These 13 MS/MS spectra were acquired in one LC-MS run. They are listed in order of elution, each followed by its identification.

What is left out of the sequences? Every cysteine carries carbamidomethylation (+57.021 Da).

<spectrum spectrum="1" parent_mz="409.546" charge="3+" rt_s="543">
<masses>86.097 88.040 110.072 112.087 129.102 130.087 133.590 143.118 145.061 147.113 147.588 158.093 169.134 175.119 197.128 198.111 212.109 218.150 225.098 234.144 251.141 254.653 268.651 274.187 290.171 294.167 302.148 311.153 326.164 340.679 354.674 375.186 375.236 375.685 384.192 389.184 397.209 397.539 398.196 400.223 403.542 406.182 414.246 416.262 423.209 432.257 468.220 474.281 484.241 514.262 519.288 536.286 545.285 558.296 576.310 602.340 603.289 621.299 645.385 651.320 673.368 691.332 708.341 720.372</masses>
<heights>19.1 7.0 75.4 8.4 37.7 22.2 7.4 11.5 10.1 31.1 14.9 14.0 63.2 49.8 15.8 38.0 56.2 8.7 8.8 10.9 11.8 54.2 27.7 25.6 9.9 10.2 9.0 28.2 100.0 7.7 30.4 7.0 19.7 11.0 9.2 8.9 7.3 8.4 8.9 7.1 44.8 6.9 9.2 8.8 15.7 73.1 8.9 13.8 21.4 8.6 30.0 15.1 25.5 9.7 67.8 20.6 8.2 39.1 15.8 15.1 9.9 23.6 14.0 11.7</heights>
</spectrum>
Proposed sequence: HRELDGSGTVR 99%
Fragment annotation:
175.12,y1
274.19,y2
375.24,y3
432.26,y4
519.29,y5
576.31,y6
691.33,y7
545.29,y10^2+
294.17,b2
147.59,b2^2+
423.21,b3
212.11,b3^2+
268.65,b4^2+
651.32,b5
326.16,b5^2+
708.34,b6
354.67,b6^2+
158.09,y1-NH3
414.25,y4-H2O
251.14,y5-H2O^2+
558.30,y6-H2O
406.18,b3-NH3
389.18,b7-H2O^2+
468.22,b9-H2O^2+
403.54,precursor-H2O^3+
145.06,GS internal
514.26,RELD internal
86.10,immonium L/I
88.04,immonium D
110.07,immonium H
112.09,immonium R-NH3

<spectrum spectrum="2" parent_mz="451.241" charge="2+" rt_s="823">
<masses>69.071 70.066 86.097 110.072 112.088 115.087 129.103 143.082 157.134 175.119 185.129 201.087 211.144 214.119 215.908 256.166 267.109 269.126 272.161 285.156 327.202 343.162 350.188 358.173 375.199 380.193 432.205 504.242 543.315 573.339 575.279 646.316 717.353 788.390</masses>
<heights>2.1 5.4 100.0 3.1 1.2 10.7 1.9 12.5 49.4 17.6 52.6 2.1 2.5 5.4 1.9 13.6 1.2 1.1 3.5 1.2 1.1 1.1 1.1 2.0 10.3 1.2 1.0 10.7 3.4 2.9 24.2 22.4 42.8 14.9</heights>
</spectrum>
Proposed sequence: IAAAAEAER 99%
Fragment annotation:
175.12,y1
375.20,y3
504.24,y4
575.28,y5
646.32,y6
717.35,y7
788.39,y8
185.13,b2
256.17,b3
327.20,b4
358.17,y3-NH3
157.13,a2
115.09,AA-CO internal
143.08,AA internal
201.09,AE internal
214.12,AAA internal
285.16,AAAA internal
343.16,AAAE internal
86.10,immonium L/I
112.09,immonium R-NH3

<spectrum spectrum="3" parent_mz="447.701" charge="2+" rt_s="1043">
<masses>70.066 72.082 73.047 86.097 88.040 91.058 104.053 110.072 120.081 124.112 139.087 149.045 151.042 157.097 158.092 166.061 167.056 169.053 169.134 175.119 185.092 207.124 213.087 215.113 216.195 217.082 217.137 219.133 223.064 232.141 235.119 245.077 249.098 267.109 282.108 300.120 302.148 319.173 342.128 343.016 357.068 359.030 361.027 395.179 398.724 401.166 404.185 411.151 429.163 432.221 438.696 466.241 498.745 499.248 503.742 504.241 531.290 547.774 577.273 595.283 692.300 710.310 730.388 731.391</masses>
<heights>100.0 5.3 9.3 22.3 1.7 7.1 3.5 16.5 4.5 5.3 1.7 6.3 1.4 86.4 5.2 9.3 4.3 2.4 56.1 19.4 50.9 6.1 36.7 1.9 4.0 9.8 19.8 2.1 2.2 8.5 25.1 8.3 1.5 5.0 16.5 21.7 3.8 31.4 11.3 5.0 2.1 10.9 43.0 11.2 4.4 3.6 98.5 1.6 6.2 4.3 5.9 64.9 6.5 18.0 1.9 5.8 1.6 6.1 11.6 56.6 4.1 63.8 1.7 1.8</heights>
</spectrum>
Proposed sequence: SPDEFSGR 99%
Fragment annotation:
175.12,y1
232.14,y2
319.17,y3
466.24,y4
595.28,y5
710.31,y6
404.19,y7^2+
185.09,b2
300.12,b3
429.16,b4
158.09,y1-NH3
215.11,y2-NH3
302.15,y3-NH3
577.27,y5-H2O
692.30,y6-H2O
395.18,y7-H2O^2+
282.11,b3-H2O
411.15,b4-H2O
157.10,a2
401.17,a4
438.70,precursor-H2O^2+
213.09,PD internal
217.08,DE-CO internal
245.08,DE internal
342.13,PDE internal
70.07,immonium P
88.04,immonium D
120.08,immonium F

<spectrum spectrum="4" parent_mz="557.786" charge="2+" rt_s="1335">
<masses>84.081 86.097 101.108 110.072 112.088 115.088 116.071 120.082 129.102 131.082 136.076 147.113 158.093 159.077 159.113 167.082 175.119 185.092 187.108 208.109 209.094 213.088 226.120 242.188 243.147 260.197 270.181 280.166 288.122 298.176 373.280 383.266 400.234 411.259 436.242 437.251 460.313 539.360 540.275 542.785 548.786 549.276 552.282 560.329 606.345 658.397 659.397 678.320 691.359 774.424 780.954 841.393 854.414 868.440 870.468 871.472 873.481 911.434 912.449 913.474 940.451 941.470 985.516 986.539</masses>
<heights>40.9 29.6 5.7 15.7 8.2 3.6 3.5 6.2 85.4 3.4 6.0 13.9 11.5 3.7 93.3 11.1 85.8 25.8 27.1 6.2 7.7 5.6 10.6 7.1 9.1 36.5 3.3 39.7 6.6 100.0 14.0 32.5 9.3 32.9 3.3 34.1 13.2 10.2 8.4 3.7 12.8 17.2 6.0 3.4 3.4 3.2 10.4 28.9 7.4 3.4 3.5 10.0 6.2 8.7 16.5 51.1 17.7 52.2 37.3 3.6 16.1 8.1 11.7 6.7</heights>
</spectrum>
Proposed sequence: SVGYRDYVR 99%
Fragment annotation:
175.12,y1
437.25,y3
552.28,y4
187.11,b2
678.32,b6
841.39,b7
940.45,b8
158.09,y1-NH3
691.36,y5-NH3
854.41,y6-NH3
911.43,y7-NH3
226.12,b3-H2O
159.11,a2
548.79,precursor-H2O^2+
549.28,precursor-NH3^2+
112.09,immonium R-NH3
136.08,immonium Y

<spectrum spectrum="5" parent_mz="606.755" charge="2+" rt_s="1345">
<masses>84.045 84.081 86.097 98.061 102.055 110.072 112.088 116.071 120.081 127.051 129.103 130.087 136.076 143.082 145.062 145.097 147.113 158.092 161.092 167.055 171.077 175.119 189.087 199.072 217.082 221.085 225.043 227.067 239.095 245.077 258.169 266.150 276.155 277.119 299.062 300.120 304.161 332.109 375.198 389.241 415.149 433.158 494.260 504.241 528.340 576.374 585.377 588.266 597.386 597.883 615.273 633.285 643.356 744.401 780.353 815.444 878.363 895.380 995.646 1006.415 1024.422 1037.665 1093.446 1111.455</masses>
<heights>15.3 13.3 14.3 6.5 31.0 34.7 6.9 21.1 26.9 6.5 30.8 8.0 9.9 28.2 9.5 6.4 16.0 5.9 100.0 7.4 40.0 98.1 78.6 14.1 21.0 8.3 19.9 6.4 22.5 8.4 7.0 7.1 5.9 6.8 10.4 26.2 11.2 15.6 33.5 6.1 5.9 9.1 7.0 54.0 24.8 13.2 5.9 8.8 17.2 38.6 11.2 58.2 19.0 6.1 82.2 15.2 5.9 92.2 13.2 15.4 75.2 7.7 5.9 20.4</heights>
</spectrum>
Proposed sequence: TSEDFEEAER 99%
Fragment annotation:
175.12,y1
304.16,y2
375.20,y3
504.24,y4
633.29,y5
780.35,y6
895.38,y7
1024.42,y8
1111.46,y9
189.09,b2
433.16,b4
158.09,y1-NH3
615.27,y5-H2O
1006.42,y8-H2O
1093.45,y9-H2O
171.08,b2-H2O
300.12,b3-H2O
415.15,b4-H2O
161.09,a2
199.07,SE-H2O internal
217.08,SE internal
227.07,ED-H2O internal
245.08,ED internal
277.12,FE internal
332.11,SED internal
84.05,immonium E-H2O
102.06,immonium E
112.09,immonium R-NH3
120.08,immonium F

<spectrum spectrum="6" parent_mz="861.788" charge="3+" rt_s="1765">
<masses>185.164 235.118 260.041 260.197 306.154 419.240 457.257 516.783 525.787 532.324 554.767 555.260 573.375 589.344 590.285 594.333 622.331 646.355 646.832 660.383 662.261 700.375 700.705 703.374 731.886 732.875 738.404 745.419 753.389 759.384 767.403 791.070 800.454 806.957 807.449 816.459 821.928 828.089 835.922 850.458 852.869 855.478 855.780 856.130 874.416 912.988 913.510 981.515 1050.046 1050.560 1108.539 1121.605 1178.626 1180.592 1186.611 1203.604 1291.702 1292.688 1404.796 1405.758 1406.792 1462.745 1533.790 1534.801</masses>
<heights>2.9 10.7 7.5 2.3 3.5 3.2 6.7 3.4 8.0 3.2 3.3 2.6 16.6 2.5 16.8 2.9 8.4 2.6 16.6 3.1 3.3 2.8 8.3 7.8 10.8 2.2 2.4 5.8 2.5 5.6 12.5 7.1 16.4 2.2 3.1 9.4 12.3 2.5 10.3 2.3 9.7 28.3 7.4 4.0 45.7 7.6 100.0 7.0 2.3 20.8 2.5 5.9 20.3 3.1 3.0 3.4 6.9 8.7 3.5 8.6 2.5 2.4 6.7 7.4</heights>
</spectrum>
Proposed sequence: LVNGTHHDPHALLGAHPAGDVTVVR 99%
Fragment annotation:
573.38,y5
745.42,y7
816.46,y8
913.51,y9
457.26,y9^2+
1050.56,y10
525.79,y10^2+
1121.61,y11
1178.63,y12
1291.70,y13
646.36,y13^2+
1404.80,y14
806.96,y16^2+
855.48,y17^2+
912.99,y18^2+
981.52,y19^2+
1050.05,y20^2+
791.07,y23^3+
622.33,b6
759.38,b7
874.42,b8
1108.54,b10
554.77,b10^2+
590.29,b11^2+
646.83,b12^2+
1405.76,b13
703.37,b13^2+
1462.75,b14
731.89,b14^2+
1533.79,b15
767.40,b15^2+
835.92,b16^2+
516.78,y10-H2O^2+
185.16,a2
594.33,a6
855.78,precursor-H2O^3+
856.13,precursor-NH3^3+
235.12,PH internal
306.15,PHA internal
419.24,PHAL internal
532.32,PHALL internal
589.34,PHALLG internal
1534.80,b15 isotope

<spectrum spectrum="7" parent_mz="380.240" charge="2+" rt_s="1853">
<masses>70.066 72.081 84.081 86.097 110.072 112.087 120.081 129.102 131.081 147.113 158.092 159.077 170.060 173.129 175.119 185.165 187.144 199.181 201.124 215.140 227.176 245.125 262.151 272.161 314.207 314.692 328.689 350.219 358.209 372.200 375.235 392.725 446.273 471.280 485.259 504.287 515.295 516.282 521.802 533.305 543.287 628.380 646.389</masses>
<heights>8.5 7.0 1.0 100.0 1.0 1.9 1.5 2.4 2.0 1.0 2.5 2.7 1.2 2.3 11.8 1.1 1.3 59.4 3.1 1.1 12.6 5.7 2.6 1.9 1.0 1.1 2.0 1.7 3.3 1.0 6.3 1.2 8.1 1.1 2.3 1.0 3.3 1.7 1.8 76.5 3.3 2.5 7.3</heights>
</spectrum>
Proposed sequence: LLSALSR 99%
Fragment annotation:
175.12,y1
262.15,y2
375.24,y3
446.27,y4
533.31,y5
646.39,y6
227.18,b2
314.21,b3
158.09,y1-NH3
245.13,y2-NH3
358.21,y3-NH3
515.30,y5-H2O
516.28,y5-NH3
628.38,y6-H2O
314.69,y6-H2O^2+
199.18,a2
131.08,SA-CO internal
159.08,SA internal
173.13,LS-CO internal
201.12,LS internal
272.16,LSA internal
86.10,immonium L/I
112.09,immonium R-NH3

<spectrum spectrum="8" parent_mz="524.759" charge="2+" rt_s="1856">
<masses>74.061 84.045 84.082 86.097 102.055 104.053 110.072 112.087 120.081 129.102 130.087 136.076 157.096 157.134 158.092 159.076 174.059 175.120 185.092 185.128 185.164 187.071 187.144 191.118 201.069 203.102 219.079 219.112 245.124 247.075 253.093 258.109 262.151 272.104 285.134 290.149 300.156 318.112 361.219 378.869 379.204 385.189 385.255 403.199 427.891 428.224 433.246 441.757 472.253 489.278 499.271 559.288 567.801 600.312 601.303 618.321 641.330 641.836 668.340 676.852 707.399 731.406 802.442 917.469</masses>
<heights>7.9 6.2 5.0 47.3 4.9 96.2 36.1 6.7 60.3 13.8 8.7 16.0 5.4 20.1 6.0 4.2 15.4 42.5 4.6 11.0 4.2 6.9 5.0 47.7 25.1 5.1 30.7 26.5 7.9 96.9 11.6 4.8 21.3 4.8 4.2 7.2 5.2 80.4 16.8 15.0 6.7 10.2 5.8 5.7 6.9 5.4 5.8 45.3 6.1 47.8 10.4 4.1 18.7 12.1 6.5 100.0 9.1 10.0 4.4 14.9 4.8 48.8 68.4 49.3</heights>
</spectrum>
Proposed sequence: MDALEQVSR 99%
Fragment annotation:
175.12,y1
262.15,y2
361.22,y3
489.28,y4
618.32,y5
731.41,y6
802.44,y7
917.47,y8
247.08,b2
318.11,b3
158.09,y1-NH3
245.12,y2-NH3
472.25,y4-NH3
600.31,y5-H2O
219.08,a2
157.13,AL-CO internal
159.08,DA-CO internal
185.13,AL internal
187.07,DA internal
258.11,EQ internal
300.16,DAL internal
84.05,immonium E-H2O
86.10,immonium L/I
102.06,immonium E
104.05,immonium M
112.09,immonium R-NH3

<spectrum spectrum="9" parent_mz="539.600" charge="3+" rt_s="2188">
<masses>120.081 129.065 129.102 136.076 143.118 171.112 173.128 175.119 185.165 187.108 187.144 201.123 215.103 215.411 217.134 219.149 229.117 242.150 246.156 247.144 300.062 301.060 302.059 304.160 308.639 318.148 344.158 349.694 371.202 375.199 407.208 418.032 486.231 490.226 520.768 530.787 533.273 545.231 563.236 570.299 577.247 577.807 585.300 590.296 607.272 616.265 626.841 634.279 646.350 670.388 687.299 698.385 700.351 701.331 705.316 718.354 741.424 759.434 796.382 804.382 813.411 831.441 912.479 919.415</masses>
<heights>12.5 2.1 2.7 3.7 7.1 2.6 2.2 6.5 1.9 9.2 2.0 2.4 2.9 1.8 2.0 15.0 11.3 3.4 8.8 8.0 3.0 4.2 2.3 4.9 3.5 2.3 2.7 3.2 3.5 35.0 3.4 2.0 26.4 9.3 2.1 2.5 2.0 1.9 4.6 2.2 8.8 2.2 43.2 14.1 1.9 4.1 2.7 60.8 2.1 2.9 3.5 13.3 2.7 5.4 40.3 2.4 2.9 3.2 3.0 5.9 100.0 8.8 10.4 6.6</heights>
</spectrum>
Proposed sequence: RVDDVLDVAGSDERA 99%
Fragment annotation:
246.16,y2
375.20,y3
490.23,y4
634.28,y6
705.32,y7
804.38,y8
919.42,y9
371.20,b3
486.23,b4
585.30,b5
698.39,b6
349.69,b6^2+
813.41,b7
407.21,b7^2+
912.48,b8
520.77,b10^2+
616.27,y6-H2O
308.64,y6-H2O^2+
687.30,y7-H2O
344.16,y7-H2O^2+
120.08,b2-NH3^2+
796.38,b7-NH3
670.39,a6
129.07,AG internal
143.12,VA-CO internal
171.11,VA internal
187.11,VD-CO internal
201.12,LD-CO internal
215.10,VD internal
229.12,LD internal

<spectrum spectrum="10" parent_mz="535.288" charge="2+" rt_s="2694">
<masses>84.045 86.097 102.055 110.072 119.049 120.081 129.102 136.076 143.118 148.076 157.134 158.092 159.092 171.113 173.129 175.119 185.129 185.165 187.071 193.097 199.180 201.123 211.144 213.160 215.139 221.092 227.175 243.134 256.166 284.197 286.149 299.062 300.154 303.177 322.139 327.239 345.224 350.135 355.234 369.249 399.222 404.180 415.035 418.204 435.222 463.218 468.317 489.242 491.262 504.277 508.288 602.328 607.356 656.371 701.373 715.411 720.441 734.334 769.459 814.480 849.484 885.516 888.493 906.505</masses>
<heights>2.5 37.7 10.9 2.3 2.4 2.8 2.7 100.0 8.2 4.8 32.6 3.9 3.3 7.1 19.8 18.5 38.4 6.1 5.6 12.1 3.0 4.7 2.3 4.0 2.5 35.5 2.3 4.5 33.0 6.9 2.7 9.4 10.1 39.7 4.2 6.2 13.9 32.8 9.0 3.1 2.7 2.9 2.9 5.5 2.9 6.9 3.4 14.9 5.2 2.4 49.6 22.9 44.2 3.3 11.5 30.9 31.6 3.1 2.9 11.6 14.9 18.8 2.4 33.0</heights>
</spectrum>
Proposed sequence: YGELVYGLR 99%
Fragment annotation:
175.12,y1
345.22,y3
508.29,y4
607.36,y5
720.44,y6
849.48,y7
906.51,y8
221.09,b2
350.14,b3
463.22,b4
158.09,y1-NH3
491.26,y4-NH3
888.49,y8-H2O
193.10,a2
322.14,a3
435.22,a4
143.12,GL-CO internal
171.11,GL internal
185.17,LV-CO internal
187.07,GE internal
213.16,LV internal
215.14,EL-CO internal
243.13,EL internal
300.15,GEL internal
399.22,GELV internal
84.05,immonium E-H2O
86.10,immonium L/I
102.06,immonium E
136.08,immonium Y
Probably co-isolated: ALAVLLADQR, charge 2, m/z 535.32; its peaks: b2 185.13, b3 256.17, y2 303.18, b4 355.23, y3 418.20, b5 468.32, y4 489.24, y5 602.33, y6 715.41, y7 814.48, y8 885.52

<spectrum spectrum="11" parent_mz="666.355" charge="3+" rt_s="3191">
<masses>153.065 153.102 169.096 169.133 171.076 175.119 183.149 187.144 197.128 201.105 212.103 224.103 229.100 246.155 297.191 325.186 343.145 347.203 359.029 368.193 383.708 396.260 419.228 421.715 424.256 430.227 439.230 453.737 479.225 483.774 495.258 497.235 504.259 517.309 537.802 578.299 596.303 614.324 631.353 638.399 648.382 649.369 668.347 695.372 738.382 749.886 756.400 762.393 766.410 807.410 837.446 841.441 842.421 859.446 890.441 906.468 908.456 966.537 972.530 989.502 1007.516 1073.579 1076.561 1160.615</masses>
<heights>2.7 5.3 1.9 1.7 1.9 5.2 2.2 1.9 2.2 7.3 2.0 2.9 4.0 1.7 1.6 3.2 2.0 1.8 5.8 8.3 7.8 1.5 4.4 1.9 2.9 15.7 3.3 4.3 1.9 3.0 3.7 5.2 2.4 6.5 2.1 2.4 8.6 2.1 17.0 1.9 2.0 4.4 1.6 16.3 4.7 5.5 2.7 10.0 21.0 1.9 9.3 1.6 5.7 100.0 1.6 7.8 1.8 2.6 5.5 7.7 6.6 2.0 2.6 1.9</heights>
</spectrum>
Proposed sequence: VPAGVGDVAASTLPMNGLTAR 99%
Fragment annotation:
175.12,y1
246.16,y2
347.20,y3
517.31,y5
631.35,y6
762.39,y7
859.45,y8
430.23,y8^2+
972.53,y9
1073.58,y10
1160.62,y11
197.13,b2
325.19,b4
424.26,b5
596.30,b7
695.37,b8
766.41,b9
837.45,b10
614.32,y6-NH3
841.44,y8-H2O
842.42,y8-NH3
421.72,y8-NH3^2+
749.89,y15-H2O^2+
578.30,b7-H2O
906.47,b11-H2O
1007.52,b12-H2O
169.13,a2
297.19,a4
396.26,a5
169.10,PA internal
201.11,PM-CO internal
229.10,PM internal
343.15,PMN internal
497.24,PAGVGD internal

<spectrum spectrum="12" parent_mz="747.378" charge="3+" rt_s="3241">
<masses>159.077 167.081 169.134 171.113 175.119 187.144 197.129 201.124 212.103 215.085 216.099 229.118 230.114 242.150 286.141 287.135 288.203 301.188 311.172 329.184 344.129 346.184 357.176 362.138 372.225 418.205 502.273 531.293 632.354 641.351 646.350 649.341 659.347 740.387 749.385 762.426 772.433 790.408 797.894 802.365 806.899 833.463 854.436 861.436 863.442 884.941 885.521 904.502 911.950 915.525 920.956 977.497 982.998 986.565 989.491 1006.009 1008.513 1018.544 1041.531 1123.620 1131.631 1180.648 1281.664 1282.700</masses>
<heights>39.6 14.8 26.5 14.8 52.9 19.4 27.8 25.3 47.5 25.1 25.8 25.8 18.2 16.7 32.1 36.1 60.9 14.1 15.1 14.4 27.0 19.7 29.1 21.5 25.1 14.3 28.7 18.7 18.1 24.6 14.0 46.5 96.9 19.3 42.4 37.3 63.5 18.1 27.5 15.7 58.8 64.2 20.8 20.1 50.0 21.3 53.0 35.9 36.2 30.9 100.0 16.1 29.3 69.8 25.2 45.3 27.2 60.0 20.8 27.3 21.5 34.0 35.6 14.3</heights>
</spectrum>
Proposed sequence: ASAGLDLDTDTGHTLLGALQDR 99%
Fragment annotation:
175.12,y1
418.21,y3
531.29,y4
659.35,y6
772.43,y7
885.52,y8
986.57,y9
1123.62,y10
1180.65,y11
641.35,y12^2+
749.39,y14^2+
806.90,y15^2+
863.44,y16^2+
920.96,y17^2+
977.50,y18^2+
1006.01,y19^2+
1041.53,y20^2+
159.08,b2
230.11,b3
287.14,b4
740.39,y14-H2O^2+
797.89,y15-H2O^2+
854.44,y16-H2O^2+
212.10,b3-H2O
171.11,GL internal
201.12,LD-CO internal
216.10,SAG internal
229.12,LD internal
242.15,LQ internal
286.14,GLD internal
329.18,SAGL internal
357.18,LQD internal

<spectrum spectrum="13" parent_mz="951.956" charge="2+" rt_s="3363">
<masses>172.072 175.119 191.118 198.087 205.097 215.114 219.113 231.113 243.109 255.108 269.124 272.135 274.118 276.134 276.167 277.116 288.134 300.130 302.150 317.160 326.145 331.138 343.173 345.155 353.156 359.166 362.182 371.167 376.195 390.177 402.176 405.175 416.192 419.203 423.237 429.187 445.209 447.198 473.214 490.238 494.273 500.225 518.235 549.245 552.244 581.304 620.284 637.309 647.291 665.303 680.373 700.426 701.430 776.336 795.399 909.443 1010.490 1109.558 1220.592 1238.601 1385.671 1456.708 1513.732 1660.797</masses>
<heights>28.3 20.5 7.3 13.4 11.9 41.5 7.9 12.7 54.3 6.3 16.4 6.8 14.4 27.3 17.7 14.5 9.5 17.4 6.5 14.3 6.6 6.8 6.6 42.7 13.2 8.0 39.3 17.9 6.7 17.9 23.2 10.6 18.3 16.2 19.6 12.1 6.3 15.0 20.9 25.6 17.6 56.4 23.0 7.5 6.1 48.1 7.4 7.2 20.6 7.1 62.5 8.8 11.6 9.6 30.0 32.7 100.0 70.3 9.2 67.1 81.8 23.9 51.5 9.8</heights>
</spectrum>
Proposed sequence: GGGAFGAFEVTNDVSAFTR 99%
Fragment annotation:
175.12,y1
276.17,y2
423.24,y3
494.27,y4
581.30,y5
680.37,y6
795.40,y7
909.44,y8
1010.49,y9
1109.56,y10
1238.60,y11
1385.67,y12
1456.71,y13
1513.73,y14
1660.80,y15
172.07,b3
243.11,b4
390.18,b5
447.20,b6
518.24,b7
665.30,b8
1220.59,y11-H2O
429.19,b6-H2O
500.23,b7-H2O
647.29,b8-H2O
776.34,b9-H2O
215.11,a4
362.18,a5
419.20,a6
490.24,a7
637.31,a8
191.12,AF-CO internal
205.10,FG internal
219.11,AF internal
276.13,GAF internal
277.12,FE internal
405.18,GAFE internal

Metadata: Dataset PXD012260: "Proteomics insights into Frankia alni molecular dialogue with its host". This sample is of Frankia alni ACN14a origin. Sample details: strain: ACN14a. Proteins were cut into peptides with trypsin. The instrument was Q Exactive.